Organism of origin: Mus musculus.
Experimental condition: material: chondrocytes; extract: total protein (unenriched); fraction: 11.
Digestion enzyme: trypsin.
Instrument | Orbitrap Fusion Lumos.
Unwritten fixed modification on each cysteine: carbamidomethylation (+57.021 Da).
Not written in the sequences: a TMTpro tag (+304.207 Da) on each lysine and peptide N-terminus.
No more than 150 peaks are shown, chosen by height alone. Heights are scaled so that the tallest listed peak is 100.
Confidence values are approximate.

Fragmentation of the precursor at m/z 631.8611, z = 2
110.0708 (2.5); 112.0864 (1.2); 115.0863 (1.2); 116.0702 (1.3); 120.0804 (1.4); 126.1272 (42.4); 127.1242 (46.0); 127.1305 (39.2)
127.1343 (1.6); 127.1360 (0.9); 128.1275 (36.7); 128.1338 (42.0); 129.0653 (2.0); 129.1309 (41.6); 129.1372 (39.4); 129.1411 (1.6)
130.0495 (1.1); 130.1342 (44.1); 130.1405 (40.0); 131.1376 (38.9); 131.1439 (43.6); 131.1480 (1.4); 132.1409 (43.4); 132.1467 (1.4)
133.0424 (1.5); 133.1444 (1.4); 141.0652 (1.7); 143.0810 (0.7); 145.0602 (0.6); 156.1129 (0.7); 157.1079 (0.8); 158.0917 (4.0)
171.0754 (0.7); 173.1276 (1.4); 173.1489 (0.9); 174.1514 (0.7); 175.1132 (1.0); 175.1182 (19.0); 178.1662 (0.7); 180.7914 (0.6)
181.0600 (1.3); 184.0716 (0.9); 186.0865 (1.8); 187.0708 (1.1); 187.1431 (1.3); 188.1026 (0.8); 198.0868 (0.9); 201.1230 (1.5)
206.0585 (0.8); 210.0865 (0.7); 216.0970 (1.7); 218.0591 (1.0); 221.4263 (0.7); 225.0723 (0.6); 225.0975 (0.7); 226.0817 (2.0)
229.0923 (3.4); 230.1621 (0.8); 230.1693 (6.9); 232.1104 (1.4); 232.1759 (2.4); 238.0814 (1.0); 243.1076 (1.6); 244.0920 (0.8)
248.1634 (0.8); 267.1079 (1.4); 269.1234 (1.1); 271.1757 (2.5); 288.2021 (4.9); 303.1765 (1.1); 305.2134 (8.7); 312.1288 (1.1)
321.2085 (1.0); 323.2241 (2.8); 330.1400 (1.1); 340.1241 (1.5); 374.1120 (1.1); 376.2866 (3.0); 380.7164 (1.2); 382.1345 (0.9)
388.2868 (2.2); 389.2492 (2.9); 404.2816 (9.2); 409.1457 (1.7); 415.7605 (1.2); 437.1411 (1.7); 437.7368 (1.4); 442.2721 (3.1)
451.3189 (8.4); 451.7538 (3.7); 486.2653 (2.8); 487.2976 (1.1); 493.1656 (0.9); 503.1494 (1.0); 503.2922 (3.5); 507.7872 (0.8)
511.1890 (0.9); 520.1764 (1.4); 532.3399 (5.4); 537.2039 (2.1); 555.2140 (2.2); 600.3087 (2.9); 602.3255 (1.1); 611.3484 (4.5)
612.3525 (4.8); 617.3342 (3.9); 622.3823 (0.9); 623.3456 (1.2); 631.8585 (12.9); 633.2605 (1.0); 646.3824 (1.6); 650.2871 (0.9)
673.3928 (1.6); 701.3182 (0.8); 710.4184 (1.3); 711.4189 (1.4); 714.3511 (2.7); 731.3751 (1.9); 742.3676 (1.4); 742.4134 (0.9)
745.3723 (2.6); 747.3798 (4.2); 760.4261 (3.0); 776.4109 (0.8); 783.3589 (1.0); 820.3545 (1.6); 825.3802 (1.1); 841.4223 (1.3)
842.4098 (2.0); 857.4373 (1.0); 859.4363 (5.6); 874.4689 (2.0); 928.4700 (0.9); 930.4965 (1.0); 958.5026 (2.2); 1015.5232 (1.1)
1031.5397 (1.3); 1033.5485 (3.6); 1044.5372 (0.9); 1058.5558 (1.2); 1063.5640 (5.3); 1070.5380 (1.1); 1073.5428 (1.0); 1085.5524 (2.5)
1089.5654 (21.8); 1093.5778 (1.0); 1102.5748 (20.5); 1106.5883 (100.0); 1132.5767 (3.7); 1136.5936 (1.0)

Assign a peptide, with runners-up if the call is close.
1. VQNNNTLR (prob. 99%)

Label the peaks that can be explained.
112.0864 (immonium R-NH3); 126.1272 (reporter ion); 127.1242 (reporter ion); 127.1305 (reporter ion); 127.1343 (reporter ion); 127.1360 (reporter ion); 128.1275 (reporter ion); 128.1338 (reporter ion); 129.1309 (reporter ion); 129.1372 (reporter ion); 129.1411 (reporter ion); 130.1342 (reporter ion); 130.1405 (reporter ion); 131.1376 (reporter ion); 131.1439 (reporter ion); 131.1480 (reporter ion); 132.1409 (reporter ion); 132.1467 (reporter ion); 133.1444 (reporter ion); 157.1079 (y1-H2O); 158.0917 (y1-NH3); 175.1182 (y1); 271.1757 (y2-NH3); 288.2021 (y2); 305.2134 (intact tag); 312.1288 (int(NNT-H2O)); 330.1400 (int(NNT)); 376.2866 (a1); 389.2492 (y3); 404.2816 (b1); 486.2653 (y4-NH3); 503.2922 (y4); 532.3399 (b2); 600.3087 (y5-NH3); 617.3342 (y5); 623.3456 (p-NH3(2+)); 631.8585 (p(2+)); 646.3824 (b3); 714.3511 (y6-NH3); 731.3751 (y6); 742.4134 (b4-H2O); 760.4261 (b4); 841.4223 (y7-H2O); 842.4098 (y7-NH3); 857.4373 (b5-NH3); 859.4363 (y7); 874.4689 (b5)

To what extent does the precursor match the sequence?
The calculated m/z equals 631.8604; accordingly, the error equals +1.0 ppm.

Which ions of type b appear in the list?
b1, b2, b3, b4 and b5.

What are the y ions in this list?
y1, y2, y3, y4, y5, y6 and y7.

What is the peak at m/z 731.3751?
The annotation at m/z 731.3751 is y6, which stands for the last 6 residues (NNNTLR), charge 1+.